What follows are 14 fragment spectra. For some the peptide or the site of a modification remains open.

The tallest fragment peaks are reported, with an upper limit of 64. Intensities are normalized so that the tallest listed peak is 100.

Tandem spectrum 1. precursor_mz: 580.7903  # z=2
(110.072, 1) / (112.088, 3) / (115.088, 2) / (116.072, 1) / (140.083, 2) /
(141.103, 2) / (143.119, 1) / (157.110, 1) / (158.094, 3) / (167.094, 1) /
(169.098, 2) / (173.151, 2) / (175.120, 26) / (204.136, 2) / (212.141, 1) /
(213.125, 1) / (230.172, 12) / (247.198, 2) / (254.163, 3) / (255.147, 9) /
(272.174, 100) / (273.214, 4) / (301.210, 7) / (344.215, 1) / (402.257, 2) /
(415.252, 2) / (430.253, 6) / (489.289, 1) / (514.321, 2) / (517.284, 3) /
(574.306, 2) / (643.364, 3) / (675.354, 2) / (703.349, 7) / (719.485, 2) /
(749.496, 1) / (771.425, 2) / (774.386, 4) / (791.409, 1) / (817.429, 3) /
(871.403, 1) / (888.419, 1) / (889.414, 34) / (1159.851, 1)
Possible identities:
1) [TMT6plex]-AESGQ[Deamidated]ADPR (99%)
Calculated monoisotopic mass: 1159.5672 Da
Precursor error: -1.0 ppm
Matched peaks: imm R-NH3 = 112.088; y1-H2O = 157.110; y1-NH3 = 158.094; y1 = 175.120; intact tag = 230.172; y2-H2O = 254.163; y2-NH3 = 255.147; y2 = 272.174; a1 = 273.214; b1 = 301.210; a2 = 402.257; b2 = 430.253; a3 = 489.289; b3 = 517.284; b4 = 574.306; a5 = 675.354; b5 = 703.349; b6 = 774.386; b7-H2O = 871.403; b7 = 889.414

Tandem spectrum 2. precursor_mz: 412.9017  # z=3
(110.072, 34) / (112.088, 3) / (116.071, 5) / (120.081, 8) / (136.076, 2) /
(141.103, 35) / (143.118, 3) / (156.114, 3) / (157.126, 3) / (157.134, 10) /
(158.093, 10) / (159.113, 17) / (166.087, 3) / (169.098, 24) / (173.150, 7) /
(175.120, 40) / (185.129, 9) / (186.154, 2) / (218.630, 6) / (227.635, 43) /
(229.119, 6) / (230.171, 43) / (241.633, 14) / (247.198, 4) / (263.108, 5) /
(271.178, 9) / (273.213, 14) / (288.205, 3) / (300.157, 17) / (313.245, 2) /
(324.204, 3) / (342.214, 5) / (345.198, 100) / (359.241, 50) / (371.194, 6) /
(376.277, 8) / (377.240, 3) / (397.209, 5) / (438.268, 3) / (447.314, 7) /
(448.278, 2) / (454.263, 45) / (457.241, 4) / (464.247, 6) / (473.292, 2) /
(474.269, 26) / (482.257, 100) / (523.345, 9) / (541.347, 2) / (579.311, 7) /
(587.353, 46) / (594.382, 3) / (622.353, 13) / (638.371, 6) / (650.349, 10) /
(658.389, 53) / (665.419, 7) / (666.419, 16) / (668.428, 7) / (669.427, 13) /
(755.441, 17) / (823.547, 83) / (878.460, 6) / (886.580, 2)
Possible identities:
1) [TMT6plex]-DHPALDAIR (99%)
Calculated monoisotopic mass: 1235.6825 Da
Precursor error: +0.6 ppm
Matched peaks: imm H = 110.072; imm R-NH3 = 112.088; int PA-CO = 141.103; int AL-CO = 157.134; y1-NH3 = 158.093; int PA = 169.098; y1 = 175.120; int AL = 185.129; int LD = 229.119; intact tag = 230.171; b2^2 = 241.633; y2-NH3 = 271.178; y2 = 288.205; int ALD = 300.157; y3-NH3 = 342.214; b1 = 345.198; y3 = 359.241; int ALDA = 371.194; int PALD = 397.209; a2 = 454.263; y4-NH3 = 457.241; b2-H2O = 464.247; y4 = 474.269; b2 = 482.257; b3 = 579.311; y5 = 587.353; a4 = 622.353; b4 = 650.349; y6 = 658.389; y7 = 755.441; b6 = 878.460

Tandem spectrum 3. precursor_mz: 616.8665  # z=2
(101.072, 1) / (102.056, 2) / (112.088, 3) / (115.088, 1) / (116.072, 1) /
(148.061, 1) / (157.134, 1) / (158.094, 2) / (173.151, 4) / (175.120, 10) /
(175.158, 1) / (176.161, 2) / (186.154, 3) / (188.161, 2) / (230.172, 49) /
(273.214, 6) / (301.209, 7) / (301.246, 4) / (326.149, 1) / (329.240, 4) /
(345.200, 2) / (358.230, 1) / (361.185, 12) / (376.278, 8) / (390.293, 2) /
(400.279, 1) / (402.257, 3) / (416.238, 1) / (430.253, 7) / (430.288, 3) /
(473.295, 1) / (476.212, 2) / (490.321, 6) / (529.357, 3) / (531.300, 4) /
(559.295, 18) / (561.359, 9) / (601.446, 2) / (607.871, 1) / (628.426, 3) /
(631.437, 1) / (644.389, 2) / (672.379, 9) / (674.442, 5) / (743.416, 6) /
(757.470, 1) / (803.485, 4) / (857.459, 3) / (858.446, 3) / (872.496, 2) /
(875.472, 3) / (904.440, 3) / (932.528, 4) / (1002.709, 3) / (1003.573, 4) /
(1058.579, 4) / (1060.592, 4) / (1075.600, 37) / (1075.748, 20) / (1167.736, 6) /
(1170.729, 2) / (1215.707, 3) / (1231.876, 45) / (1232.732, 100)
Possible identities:
1) [TMT6plex]-AQ[Deamidated]EIANK[TMT6plex] (99%)
Calculated monoisotopic mass: 1231.7178 Da
Precursor error: +0.5 ppm
Matched peaks: imm E = 102.056; intact tag = 230.172; a1 = 273.214; b1 = 301.209; y1 = 376.278; a2 = 402.257; b2 = 430.253; y2-NH3 = 473.295; y2 = 490.321; a3 = 531.300; b3 = 559.295; y3 = 561.359; a4 = 644.389; b4 = 672.379; y4 = 674.442; b5 = 743.416; y5 = 803.485; b6 = 857.459; y6 = 932.528; parent = 1232.732

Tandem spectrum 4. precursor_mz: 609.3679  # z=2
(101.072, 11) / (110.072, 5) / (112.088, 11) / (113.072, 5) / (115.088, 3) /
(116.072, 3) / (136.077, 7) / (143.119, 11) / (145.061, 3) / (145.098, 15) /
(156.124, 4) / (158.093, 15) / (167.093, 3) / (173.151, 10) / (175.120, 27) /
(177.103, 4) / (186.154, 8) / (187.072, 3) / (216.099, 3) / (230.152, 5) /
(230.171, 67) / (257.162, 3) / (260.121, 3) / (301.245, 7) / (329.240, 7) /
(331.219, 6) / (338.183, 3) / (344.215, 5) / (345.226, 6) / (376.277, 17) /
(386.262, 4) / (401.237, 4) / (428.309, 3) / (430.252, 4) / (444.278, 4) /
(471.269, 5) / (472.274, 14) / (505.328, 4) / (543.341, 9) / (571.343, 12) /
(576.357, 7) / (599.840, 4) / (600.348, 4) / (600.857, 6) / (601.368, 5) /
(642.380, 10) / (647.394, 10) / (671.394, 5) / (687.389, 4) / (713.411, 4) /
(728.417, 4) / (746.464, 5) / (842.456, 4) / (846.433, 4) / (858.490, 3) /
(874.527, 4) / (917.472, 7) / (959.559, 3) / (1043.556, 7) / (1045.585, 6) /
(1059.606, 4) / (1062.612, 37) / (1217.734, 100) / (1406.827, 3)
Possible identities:
1) [TMT6plex]-NGAVAAQ[Deamidated]K[TMT6plex] (99%)
Calculated monoisotopic mass: 1216.7181 Da
Precursor error: +2.6 ppm
Matched peaks: intact tag = 230.171; b1 = 344.215; y1 = 376.277; b2 = 401.237; a3 = 444.278; b3 = 472.274; b4 = 571.343; y3 = 576.357; parent-NH3^2 = 600.857; b5 = 642.380; y4 = 647.394; b6 = 713.411; y5 = 746.464; b7 = 842.456; y7 = 874.527; parent = 1217.734

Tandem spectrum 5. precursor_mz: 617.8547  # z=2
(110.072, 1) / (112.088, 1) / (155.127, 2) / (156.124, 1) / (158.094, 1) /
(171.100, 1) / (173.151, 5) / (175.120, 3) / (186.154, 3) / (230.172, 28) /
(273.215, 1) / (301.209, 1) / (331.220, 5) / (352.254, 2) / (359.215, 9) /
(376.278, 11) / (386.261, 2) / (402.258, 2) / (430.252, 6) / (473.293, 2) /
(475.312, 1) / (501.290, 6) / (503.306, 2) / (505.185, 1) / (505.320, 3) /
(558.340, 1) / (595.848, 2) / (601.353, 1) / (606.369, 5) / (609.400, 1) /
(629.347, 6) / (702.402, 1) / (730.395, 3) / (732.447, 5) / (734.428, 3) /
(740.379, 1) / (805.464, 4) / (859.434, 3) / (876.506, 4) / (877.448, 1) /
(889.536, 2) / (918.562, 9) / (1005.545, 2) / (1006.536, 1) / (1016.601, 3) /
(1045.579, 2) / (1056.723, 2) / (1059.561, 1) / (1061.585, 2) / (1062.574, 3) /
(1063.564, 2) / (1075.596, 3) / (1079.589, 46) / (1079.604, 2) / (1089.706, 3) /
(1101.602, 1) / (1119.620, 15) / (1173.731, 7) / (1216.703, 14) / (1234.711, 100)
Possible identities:
1) [TMT6plex]-EAAQTEK[TMT6plex] (99%)
Calculated monoisotopic mass: 1233.6971 Da
Precursor error: -1.8 ppm
Matched peaks: intact tag = 230.172; a1 = 331.220; b1 = 359.215; y1 = 376.278; a2 = 402.258; b2 = 430.252; a3 = 473.293; b3 = 501.290; y2 = 505.320; a4 = 601.353; y3 = 606.369; b4 = 629.347; a5 = 702.402; b5 = 730.395; y4 = 734.428; y5 = 805.464; b6 = 859.434; y6 = 876.506; parent = 1234.711

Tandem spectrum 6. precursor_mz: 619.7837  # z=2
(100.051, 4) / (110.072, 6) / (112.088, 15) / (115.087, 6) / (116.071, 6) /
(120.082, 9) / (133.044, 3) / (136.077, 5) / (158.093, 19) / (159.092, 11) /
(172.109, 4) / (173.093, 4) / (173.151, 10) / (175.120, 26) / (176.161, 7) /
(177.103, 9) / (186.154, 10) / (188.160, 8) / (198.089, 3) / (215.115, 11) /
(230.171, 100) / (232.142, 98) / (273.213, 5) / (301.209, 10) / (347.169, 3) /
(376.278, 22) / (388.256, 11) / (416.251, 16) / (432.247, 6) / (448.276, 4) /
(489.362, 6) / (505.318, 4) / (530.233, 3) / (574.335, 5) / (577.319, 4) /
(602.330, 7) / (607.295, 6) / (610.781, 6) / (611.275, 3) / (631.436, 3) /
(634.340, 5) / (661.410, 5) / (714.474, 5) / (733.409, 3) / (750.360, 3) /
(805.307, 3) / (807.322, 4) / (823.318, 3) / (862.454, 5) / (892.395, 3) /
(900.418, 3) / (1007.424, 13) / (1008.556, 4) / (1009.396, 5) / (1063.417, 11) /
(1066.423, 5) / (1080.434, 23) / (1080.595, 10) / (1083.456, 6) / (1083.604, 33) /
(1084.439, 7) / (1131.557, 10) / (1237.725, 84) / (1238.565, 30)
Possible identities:
1) [TMT6plex]-WW[Oxidation]C[Carbamidomethyl]NDGR (25%)
Matched peaks: imm R-NH3 = 112.088; imm C(cam) = 133.044; y1-NH3 = 158.093; imm W = 159.092; y1 = 175.120; y2-NH3 = 215.115; intact tag = 230.171; y2 = 232.142; y3 = 347.169; a1 = 388.256; b1 = 416.251; parent-H2O^2 = 610.781; parent-NH3^2 = 611.275; a3 = 750.360; y6-H2O = 805.307; y6 = 823.318; b4 = 892.395; b5 = 1007.424; parent = 1238.565

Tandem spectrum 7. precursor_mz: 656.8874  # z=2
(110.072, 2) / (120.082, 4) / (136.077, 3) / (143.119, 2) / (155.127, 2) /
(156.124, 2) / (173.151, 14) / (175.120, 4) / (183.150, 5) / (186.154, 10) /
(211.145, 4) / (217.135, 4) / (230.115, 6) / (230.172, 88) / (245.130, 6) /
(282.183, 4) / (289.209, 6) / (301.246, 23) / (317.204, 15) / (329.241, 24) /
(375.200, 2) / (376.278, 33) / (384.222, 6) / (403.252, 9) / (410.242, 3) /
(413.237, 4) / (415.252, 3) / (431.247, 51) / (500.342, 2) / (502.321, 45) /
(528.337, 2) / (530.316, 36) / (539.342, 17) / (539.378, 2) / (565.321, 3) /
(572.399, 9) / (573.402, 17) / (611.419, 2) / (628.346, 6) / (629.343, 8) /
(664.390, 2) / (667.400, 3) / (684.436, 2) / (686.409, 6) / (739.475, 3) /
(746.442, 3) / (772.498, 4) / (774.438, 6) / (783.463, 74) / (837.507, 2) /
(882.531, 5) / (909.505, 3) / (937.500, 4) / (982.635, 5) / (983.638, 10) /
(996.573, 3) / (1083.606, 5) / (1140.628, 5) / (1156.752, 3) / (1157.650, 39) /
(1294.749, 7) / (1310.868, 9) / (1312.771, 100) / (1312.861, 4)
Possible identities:
1) [TMT6plex]-SNVPFYK[TMT6plex] (99%)
Calculated monoisotopic mass: 1311.7593 Da
Precursor error: +0.7 ppm
Matched peaks: imm F = 120.082; imm Y = 136.077; int PF-CO = 217.135; intact tag = 230.172; int PF = 245.130; a1 = 289.209; b1 = 317.204; y1 = 376.278; a2 = 403.252; b2-H2O = 413.237; b2 = 431.247; a3 = 502.321; b3 = 530.316; y2 = 539.342; y3 = 686.409; a5 = 746.442; b5 = 774.438; y4 = 783.463; y5 = 882.531; a6 = 909.505; b6 = 937.500; y6 = 996.573; parent = 1312.771

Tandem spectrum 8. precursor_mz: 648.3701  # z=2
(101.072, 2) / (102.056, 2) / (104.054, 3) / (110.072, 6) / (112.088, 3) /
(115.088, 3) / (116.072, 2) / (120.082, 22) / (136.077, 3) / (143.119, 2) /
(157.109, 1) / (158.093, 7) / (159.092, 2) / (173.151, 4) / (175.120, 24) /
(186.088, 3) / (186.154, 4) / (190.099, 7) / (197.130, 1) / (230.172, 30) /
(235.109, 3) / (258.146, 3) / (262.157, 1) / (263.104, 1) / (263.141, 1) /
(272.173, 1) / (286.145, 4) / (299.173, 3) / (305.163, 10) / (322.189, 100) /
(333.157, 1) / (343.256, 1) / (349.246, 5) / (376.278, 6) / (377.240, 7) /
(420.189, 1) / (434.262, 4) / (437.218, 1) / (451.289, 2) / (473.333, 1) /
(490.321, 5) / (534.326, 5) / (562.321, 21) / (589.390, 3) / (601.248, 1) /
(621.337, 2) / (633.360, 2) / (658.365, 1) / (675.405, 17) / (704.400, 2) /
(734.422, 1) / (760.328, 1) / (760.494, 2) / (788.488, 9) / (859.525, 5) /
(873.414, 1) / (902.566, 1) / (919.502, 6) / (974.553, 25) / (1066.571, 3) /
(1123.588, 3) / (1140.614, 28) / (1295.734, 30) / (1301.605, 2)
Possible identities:
1) [TMT6plex]-FGQLLADFR (99%)
Calculated monoisotopic mass: 1294.7237 Da
Precursor error: +1.5 ppm
Matched peaks: imm Q = 101.072; imm R-NH3 = 112.088; imm F = 120.082; y1-H2O = 157.109; y1-NH3 = 158.093; y1 = 175.120; int GQ = 186.088; intact tag = 230.172; int DF-CO = 235.109; int DF = 263.104; int GQL = 299.173; y2-NH3 = 305.163; y2 = 322.189; a1 = 349.246; b1 = 377.240; y3-NH3 = 420.189; b2 = 434.262; y3 = 437.218; a3 = 534.326; b3 = 562.321; y5 = 621.337; b4 = 675.405; y6 = 734.422; a5 = 760.494; b5 = 788.488; b6 = 859.525; y8 = 919.502; b7 = 974.553; parent = 1295.734

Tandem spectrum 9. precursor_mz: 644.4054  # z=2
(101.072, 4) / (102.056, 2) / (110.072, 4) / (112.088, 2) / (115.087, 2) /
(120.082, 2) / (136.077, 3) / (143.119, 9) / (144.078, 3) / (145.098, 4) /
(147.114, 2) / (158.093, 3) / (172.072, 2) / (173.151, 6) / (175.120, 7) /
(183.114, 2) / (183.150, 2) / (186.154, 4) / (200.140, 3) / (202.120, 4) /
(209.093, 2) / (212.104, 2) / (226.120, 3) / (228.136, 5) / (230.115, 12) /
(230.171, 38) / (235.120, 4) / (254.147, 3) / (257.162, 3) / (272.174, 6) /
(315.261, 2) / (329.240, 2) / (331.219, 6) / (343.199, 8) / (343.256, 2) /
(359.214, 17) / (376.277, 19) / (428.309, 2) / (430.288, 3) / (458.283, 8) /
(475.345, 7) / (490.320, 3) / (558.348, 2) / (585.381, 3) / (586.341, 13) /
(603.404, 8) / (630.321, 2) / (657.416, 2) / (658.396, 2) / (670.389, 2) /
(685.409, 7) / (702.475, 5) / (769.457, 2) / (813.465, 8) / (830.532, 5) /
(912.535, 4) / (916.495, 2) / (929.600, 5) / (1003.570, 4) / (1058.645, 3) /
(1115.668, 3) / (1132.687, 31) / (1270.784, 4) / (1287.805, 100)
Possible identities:
1) [TMT6plex]-EVQVQVK[TMT6plex] (99%)
Calculated monoisotopic mass: 1286.7964 Da
Precursor error: -0.1 ppm
Matched peaks: imm Q = 101.072; imm E = 102.056; intact tag = 230.171; a1 = 331.219; b1 = 359.214; y1 = 376.277; a2 = 430.288; b2 = 458.283; y2 = 475.345; a3 = 558.348; b3 = 586.341; y3 = 603.404; a4 = 657.416; b4 = 685.409; y4 = 702.475; b5 = 813.465; y5 = 830.532; b6 = 912.535; y6 = 929.600; parent = 1287.805

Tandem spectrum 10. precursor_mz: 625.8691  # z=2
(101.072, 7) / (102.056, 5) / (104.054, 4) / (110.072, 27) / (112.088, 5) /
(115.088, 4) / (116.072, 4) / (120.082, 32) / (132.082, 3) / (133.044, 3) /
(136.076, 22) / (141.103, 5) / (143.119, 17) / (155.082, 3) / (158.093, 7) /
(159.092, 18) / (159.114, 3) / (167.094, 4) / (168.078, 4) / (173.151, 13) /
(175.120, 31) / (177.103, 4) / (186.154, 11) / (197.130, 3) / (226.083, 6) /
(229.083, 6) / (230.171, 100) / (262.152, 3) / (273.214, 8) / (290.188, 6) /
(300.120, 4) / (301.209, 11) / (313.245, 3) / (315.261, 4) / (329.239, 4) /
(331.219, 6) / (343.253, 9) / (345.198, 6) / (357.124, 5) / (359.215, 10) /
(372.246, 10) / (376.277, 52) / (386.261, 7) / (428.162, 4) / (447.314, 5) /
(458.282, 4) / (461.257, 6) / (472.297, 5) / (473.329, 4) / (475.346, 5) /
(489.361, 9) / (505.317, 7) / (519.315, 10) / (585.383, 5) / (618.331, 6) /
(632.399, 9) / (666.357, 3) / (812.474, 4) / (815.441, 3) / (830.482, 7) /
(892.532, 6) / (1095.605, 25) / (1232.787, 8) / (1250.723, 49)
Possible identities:
1) [TMT6plex]-ELLSGTFVR (55%)
Matched peaks: imm E = 102.056; imm R-NH3 = 112.088; imm F = 120.082; y1-NH3 = 158.093; y1 = 175.120; intact tag = 230.171; a1 = 331.219; b1 = 359.215; b2 = 472.297; b3 = 585.383; y6 = 666.357; b6-H2O = 812.474; b6 = 830.482; y8 = 892.532

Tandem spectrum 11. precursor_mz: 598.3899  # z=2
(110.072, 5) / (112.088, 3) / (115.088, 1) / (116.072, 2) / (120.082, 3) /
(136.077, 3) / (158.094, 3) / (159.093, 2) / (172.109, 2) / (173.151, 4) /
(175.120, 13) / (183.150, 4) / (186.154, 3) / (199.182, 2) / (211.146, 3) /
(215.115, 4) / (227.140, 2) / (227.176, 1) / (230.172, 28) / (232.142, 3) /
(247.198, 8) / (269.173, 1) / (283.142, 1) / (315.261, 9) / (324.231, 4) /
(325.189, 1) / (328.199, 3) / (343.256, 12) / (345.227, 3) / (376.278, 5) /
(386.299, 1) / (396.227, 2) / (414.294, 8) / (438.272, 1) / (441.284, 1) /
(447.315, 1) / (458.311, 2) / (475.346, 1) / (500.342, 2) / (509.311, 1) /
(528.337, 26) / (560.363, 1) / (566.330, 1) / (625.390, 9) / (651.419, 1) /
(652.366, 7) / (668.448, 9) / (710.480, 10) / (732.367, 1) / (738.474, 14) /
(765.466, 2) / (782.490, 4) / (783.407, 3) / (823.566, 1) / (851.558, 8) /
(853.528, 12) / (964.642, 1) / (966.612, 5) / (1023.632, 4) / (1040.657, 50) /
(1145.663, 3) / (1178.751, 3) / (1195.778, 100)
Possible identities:
1) [TMT6plex]-LANPILIGR (99%)
Calculated monoisotopic mass: 1194.7651 Da
Precursor error: +0.1 ppm
Matched peaks: imm R-NH3 = 112.088; y1-NH3 = 158.094; y1 = 175.120; y2-NH3 = 215.115; intact tag = 230.172; y2 = 232.142; int ANP = 283.142; a1 = 315.261; int PIL = 324.231; int NPI = 325.189; y3-NH3 = 328.199; b1 = 343.256; y3 = 345.227; a2 = 386.299; int ANPI = 396.227; b2 = 414.294; int NPIL = 438.272; y4-NH3 = 441.284; y4 = 458.311; a3 = 500.342; b3 = 528.337; b4 = 625.390; y6-NH3 = 651.419; y6 = 668.448; a5 = 710.480; b5 = 738.474; y7-NH3 = 765.466; y7 = 782.490; a6 = 823.566; b6 = 851.558; y8 = 853.528; b7 = 964.642; parent = 1195.778

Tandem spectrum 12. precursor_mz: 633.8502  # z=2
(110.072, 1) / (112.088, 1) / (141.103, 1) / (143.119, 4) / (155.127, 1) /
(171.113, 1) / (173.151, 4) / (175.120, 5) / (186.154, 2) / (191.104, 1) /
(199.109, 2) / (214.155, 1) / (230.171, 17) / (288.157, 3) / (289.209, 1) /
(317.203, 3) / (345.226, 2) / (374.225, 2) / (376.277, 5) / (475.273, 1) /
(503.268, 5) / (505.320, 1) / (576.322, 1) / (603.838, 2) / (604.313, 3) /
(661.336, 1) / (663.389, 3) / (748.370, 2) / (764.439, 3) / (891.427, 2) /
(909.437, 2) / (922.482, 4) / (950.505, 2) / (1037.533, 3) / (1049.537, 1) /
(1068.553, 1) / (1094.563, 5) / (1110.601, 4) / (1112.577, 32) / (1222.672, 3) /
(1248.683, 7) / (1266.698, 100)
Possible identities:
1) [TMT6plex]-SGETGTEK[TMT6plex] (90%)
Calculated monoisotopic mass: 1265.6869 Da
Precursor error: -0.8 ppm
Matched peaks: intact tag = 230.171; a1 = 289.209; b1 = 317.203; b2 = 374.225; y1 = 376.277; a3 = 475.273; b3 = 503.268; y2 = 505.320; a4 = 576.322; b4 = 604.313; b5 = 661.336; y4 = 663.389; y5 = 764.439; b7 = 891.427; y7 = 950.505; parent = 1266.698

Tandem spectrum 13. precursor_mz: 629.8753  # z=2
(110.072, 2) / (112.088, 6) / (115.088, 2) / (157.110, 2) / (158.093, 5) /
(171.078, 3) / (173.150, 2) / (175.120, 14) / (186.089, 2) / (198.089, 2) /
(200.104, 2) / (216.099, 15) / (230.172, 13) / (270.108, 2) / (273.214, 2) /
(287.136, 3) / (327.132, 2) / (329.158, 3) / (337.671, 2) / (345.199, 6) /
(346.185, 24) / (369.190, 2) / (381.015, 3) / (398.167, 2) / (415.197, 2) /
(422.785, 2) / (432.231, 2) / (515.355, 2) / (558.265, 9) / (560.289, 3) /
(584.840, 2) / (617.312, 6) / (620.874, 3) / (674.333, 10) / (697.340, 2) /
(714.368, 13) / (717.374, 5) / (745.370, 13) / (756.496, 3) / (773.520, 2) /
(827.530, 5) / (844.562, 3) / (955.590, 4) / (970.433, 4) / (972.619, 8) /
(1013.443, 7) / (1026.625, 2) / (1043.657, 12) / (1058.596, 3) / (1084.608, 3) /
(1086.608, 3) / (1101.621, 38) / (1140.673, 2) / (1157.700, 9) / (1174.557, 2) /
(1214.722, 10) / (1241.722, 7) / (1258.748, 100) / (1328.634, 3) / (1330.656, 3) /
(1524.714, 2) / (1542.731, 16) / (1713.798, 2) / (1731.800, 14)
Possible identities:
1) TNAGAAQLK[TMT6plex]R (99%)
Calculated monoisotopic mass: 1257.7356 Da
Precursor error: +0.3 ppm
Matched peaks: imm R-NH3 = 112.088; y1-H2O = 157.110; y1-NH3 = 158.093; y1 = 175.120; b2-H2O = 198.089; int AGA = 200.104; b2 = 216.099; intact tag = 230.172; b3-NH3 = 270.108; b3 = 287.136; b4-NH3 = 327.132; b5-NH3 = 398.167; b5 = 415.197; y5^2 = 422.785; y2-NH3 = 515.355; parent-H2O^2 = 620.874; y4-NH3 = 756.496; y4 = 773.520; y5-NH3 = 827.530; y5 = 844.562; y7-NH3 = 955.590; y7 = 972.619; y8-NH3 = 1026.625; y8 = 1043.657; y9-NH3 = 1140.673; y9 = 1157.700; parent = 1258.748

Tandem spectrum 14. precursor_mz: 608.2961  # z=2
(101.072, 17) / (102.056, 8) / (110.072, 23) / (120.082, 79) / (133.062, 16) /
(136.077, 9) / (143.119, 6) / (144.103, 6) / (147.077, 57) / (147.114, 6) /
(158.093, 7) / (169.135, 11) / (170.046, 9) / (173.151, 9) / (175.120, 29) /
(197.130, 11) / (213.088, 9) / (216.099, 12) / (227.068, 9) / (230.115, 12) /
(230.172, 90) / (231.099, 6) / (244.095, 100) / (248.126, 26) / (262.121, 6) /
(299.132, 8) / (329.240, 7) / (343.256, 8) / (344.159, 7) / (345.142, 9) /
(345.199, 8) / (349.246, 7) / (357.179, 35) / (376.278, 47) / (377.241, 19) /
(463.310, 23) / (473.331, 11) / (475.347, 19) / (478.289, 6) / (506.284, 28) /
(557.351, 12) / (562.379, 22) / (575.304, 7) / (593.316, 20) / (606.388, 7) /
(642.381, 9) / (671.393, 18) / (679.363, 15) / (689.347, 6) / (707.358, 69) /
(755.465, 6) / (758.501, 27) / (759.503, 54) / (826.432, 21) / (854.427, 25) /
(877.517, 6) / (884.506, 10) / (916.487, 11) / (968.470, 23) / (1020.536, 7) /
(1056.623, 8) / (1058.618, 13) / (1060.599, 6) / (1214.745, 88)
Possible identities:
1) [TMT6plex]-FESNFNTQ (99%)
Calculated monoisotopic mass: 1214.5771 Da
Precursor error: +0.5 ppm
Matched peaks: imm Q = 101.072; imm E = 102.056; imm F = 120.082; y1 = 147.077; y2-H2O = 230.115; intact tag = 230.172; y2-NH3 = 231.099; y2 = 248.126; y3-H2O = 344.159; y3-NH3 = 345.142; a1 = 349.246; b1 = 377.241; a2 = 478.289; b2 = 506.284; b3-H2O = 575.304; b3 = 593.316; a4 = 679.363; b4-H2O = 689.347; b4 = 707.358; a5 = 826.432; b5 = 854.427; b6 = 968.470

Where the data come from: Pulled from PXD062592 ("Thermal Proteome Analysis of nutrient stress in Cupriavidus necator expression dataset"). The sample comes from Cupriavidus necator H16. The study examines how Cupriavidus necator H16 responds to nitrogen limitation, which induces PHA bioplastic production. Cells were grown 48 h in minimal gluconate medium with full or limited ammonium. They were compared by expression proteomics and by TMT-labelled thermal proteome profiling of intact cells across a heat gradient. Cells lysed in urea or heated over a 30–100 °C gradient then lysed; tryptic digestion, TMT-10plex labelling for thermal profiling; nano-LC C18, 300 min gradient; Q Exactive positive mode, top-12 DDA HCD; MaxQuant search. Digestion was done with trypsin. Instrument used: Q Exactive. Where isotope peaks gave a fragment's charge, it was converted to its singly charged m/z.